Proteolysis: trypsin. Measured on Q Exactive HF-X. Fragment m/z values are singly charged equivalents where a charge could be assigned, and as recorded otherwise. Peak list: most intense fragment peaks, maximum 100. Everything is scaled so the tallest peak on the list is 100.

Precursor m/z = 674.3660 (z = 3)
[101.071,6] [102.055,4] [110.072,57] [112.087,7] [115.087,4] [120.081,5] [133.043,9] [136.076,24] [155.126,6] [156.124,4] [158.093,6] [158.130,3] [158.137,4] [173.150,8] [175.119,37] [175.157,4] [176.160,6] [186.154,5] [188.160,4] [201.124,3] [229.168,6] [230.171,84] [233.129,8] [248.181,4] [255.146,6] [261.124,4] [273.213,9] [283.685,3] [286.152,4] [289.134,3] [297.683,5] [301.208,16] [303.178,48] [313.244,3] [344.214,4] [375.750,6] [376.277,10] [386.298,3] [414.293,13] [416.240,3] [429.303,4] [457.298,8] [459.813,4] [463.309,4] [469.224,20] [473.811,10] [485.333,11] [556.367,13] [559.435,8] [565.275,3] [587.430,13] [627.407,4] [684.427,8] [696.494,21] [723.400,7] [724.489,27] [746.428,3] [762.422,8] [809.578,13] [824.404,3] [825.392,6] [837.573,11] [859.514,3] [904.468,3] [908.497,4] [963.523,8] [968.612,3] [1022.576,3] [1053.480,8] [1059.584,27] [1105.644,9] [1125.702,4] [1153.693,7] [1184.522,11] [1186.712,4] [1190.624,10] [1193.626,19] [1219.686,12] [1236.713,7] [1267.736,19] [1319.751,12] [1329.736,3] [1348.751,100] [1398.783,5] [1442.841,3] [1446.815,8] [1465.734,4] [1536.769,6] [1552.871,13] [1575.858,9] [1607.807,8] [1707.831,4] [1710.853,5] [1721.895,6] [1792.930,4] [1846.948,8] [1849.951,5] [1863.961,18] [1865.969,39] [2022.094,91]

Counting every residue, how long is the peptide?
It has 13 residues.

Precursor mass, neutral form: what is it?
Mass (neutral) 2020.076 Da, computed as (m/z − 1.00728) × 3.

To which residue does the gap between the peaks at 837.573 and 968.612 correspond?
The step is 131.039; methionine (M) has residue mass 131.040 and matches it.

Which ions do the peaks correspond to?
mz,ion
175.119,y1 +R
469.224,y3 +YM
1053.480,y9
1184.522,y10 +M
587.430,b1 +[+229.1629]-K[+229.1629]
724.489,b2 +H
837.573,b3 +I
968.612,b4 +M
1153.693,b6 +GQ
1267.736,b7 +N
1552.871,b10 +VAD
158.093,y1-NH3
289.134,y2-NH3
559.435,a1
696.494,a2
809.578,a3
1125.702,a6
101.071,imm. Q
110.072,imm. H
112.087,imm. R-NH3
136.076,imm. Y
230.171,whole tag

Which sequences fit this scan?
[+229.1629]-K[+229.1629]HIMGQNVADYMR
P(correct): 0.99